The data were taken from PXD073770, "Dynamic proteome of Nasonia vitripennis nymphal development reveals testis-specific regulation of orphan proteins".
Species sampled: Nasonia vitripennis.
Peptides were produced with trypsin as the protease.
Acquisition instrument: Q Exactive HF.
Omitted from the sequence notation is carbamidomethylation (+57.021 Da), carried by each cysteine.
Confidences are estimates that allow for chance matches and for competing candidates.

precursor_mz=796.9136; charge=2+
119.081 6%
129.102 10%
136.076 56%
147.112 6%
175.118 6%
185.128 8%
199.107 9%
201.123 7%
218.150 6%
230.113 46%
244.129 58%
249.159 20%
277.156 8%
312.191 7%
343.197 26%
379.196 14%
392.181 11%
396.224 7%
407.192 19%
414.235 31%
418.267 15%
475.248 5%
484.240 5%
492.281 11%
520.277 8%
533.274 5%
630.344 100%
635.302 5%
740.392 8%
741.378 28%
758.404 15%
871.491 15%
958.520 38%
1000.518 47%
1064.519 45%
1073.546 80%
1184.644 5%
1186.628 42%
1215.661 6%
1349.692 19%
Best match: SGVYLDSLQPDSLAK
Match confidence: 0.99
Precursor mass error: +2.1 ppm
Matched intensity: 71%
Order not shown by the fragments: S1-V3, P10-D11, S12-L13
Peak assignments:
* 129.10 = y1-H2O
* 136.08 = Y immonium
* 147.11 = y1
* 185.13 = internal LA
* 201.12 = y2-NH3
* 218.15 = y2
* 244.13 = b3
* 249.16 = internal YL-CO
* 277.16 = internal YL
* 379.20 = a4
* 392.18 = internal YLD
* 407.19 = b4
* 418.27 = y4
* 484.24 = internal PDSLA
* 492.28 = a5
* 520.28 = b5
* 630.34 = y6
* 635.30 = b6
* 740.39 = y7-H2O
* 741.38 = y7-NH3
* 758.40 = y7
* 871.49 = y8
* 958.52 = y9
* 1073.55 = y10
* 1186.63 = y11
* 1349.69 = y12